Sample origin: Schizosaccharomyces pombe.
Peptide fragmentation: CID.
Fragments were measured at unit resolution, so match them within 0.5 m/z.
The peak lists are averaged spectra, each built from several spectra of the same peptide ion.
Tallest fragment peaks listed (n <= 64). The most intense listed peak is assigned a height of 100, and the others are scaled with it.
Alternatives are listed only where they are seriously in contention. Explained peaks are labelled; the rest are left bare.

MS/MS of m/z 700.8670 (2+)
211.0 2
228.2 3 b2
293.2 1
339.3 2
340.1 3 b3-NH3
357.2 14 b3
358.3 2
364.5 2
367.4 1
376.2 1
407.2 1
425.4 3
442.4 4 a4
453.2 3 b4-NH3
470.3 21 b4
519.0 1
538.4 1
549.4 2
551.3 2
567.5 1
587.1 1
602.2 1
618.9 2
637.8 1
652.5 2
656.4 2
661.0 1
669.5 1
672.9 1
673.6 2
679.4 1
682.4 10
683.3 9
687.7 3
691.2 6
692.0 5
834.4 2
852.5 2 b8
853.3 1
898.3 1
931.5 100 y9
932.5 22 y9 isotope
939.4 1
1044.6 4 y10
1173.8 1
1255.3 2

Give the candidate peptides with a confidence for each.
INEIPPSTSSVEK (confidence 0.99)

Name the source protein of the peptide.
Small ribosomal subunit protein mS29 (rsm23, O59677), residues 82 to 94.

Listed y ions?
y9 and y10.

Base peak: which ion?
m/z 931.5, ion y9, the last 9 residues (PPSTSSVEK), charge 1+.